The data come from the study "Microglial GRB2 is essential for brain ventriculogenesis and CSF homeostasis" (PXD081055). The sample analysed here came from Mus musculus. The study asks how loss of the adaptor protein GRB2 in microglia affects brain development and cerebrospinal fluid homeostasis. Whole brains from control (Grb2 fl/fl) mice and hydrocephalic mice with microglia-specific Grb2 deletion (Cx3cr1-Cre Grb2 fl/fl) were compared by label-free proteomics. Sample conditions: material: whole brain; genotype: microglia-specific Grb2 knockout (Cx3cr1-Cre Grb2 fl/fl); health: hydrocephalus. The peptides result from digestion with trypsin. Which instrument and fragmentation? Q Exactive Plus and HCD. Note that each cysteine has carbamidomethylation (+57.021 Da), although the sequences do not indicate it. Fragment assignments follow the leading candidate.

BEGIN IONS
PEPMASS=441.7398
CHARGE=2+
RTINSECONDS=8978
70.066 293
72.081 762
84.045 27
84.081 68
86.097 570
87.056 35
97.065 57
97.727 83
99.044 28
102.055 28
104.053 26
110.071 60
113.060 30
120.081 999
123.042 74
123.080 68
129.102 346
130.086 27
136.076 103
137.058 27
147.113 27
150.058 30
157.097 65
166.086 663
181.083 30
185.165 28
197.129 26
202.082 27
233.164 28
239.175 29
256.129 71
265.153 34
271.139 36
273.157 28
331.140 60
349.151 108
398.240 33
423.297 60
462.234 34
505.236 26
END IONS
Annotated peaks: 72.081 = Imm-V, 86.097 = Imm-L/I, 87.056 = Imm-N, 120.081 = Imm-F, 129.102 = a2, 157.097 = b2, 166.086 = y1, 202.082 = internal-NS, 265.153 = y2, 271.139 = b3, 331.140 = internal-NSF-H2O, 349.151 = internal-NSF, 462.234 = internal-NSFL, 505.236 = b5
Best match: GVNSFLVF
Certainty: probable
Calculated mass: 881.4647 Da; Precursor error: +0.4 ppm; Cleavages seen: 5 of 7; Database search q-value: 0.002; Protein match: Dihydropyrimidinase-related protein 4 (Dpysl4, O35098); Location: 160-167; Species: Mus musculus; Residues whose order the peaks leave open: G1-V2, S4-F5